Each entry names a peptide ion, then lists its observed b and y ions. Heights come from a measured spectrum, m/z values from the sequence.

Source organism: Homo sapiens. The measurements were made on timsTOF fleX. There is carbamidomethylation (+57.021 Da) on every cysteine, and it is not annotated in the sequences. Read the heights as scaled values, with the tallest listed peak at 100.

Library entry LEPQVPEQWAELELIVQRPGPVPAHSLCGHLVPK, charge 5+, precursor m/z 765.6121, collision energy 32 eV
244.1656|100.0 y2
297.1921|70.2 y5++
468.2453|44.7 b4
567.3137|47.9 b5
574.3057|57.5 y10++
658.3506|70.2 y12++
664.3665|39.4 b6
793.4091|43.6 b7
921.4677|80.9 b8
923.5131|23.4 y8
1025.0624|74.5 y19++
1081.6044|80.9 y20++
1107.5470|60.6 b9
1178.5841|40.4 b10
1315.6940|22.3 y12

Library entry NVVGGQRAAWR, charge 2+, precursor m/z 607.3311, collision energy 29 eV
427.2299|100.0 b5
503.2725|83.6 y4
853.4639|74.6 b9
901.4751|78.2 y8
1000.5435|100.0 y9
1039.5432|85.4 b10

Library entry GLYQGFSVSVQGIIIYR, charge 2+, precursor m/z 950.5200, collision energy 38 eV
338.1823|88.9 y2
451.2664|97.2 y3
462.2347|79.2 b4
564.3504|90.3 y4
666.3246|100.0 b6
734.4559|45.8 y6
753.3566|86.1 b7
852.4250|77.8 b8
862.5145|52.8 y7
939.4570|44.4 b9
1038.5255|93.1 b10
1048.6150|59.7 y9
1147.6833|75.0 y10
1234.7155|68.1 y11

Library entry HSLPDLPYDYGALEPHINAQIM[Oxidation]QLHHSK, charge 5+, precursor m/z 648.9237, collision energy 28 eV
338.1823|27.9 b3
550.2620|69.4 b5
629.7906|72.1 b11++
663.3461|100.0 b6
665.3091|44.1 b12++
749.4053|37.8 y6
786.3724|39.6 b14++
835.4332|67.6 y14++
896.4407|36.0 y7
899.9545|62.2 y15++
923.4622|16.2 b8
956.4965|61.3 y16++
1009.5248|45.0 y8
1020.5258|61.3 y18++
1038.4891|47.8 b9
1102.0575|24.3 y19++
1137.5834|36.0 y9
1159.5709|33.3 y20++

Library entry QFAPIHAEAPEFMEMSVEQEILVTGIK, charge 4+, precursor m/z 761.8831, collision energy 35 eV
317.2183|86.2 y3
418.2660|100.0 y4
517.3344|79.8 y5
596.2933|74.5 b11++
630.4185|31.9 y6
669.8275|62.7 b12++
694.3671|76.6 b6
735.3477|55.3 b13++
743.5026|50.0 y7
799.8690|79.8 b14++
865.3893|86.2 b15++
872.5452|30.9 y8
965.4839|30.9 b9
1000.6037|86.2 y9
1129.6464|77.6 y10
1315.7467|9.6 y12
1338.6477|9.6 b12

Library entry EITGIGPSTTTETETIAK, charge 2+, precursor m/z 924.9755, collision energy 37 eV
344.1816|29.1 b3
401.2031|43.0 b4
514.2872|91.8 b5
571.3086|68.6 b6
755.3934|58.2 b8
856.4411|20.9 b9
892.4622|10.5 y8
993.5099|53.5 y9
1094.5576|100.0 y10
1278.6423|22.1 y12
1335.6638|58.2 y13

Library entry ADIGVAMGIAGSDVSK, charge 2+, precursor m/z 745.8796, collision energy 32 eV
300.1554|47.8 b3
357.1768|45.1 b4
448.2402|10.6 y4
456.2453|100.0 b5
527.2824|40.7 b6
592.2937|42.5 y6
658.3229|54.0 b7
663.3308|54.0 y7
715.3444|46.9 b8
776.4149|47.8 y8
828.4284|24.8 b9
833.4363|86.7 y9
899.4655|23.9 b10
956.4870|36.3 b11
964.4768|50.4 y10
1035.5139|44.2 y11
1134.5823|30.1 y12
1191.6038|31.0 y13

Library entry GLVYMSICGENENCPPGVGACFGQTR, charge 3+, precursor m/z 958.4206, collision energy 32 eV
276.1666|28.2 y2
384.6765|38.2 y6++
420.1951|28.2 y7++
433.2445|40.6 b4
461.2467|37.1 y4
498.2400|40.0 y9++
564.2850|20.6 b5
575.2771|55.3 y11++
608.3151|5.9 y5
623.8035|100.0 y12++
651.3171|51.8 b6
703.8188|53.5 y13++
760.8403|16.5 y14++
764.4011|23.5 b7
768.3458|27.1 y6
825.3616|35.3 y15++
839.3829|38.2 y7
882.3831|19.4 y16++
896.4043|57.1 y8
924.4318|40.6 b8
975.4151|48.8 y18++
995.4727|28.8 y9
1052.4941|18.8 y10
1055.4304|32.3 y19++
1110.4958|14.7 b10
1149.5470|27.1 y11
1155.4884|34.7 y21++
1221.0087|42.4 y22++
1224.5388|21.2 b11
1246.5997|13.5 y12
1302.5404|19.4 y23++
1353.5813|32.9 b12
1467.6243|24.1 b13
1627.6549|23.5 b14

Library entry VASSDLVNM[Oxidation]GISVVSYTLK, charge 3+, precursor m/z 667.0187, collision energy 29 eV
448.7580|100.0 y8++
460.2038|22.8 b5
524.3079|72.8 y4
573.2878|22.8 b6
611.3399|41.3 y5
672.3563|12.0 b7
710.4083|68.5 y6
770.4262|58.7 y14++
786.3992|53.3 b8
809.4767|59.8 y7
896.5088|88.0 y8
933.4346|10.9 b9
990.4561|51.1 b10
1066.6143|21.7 y10
1190.5721|48.9 b12
1327.6926|41.3 y12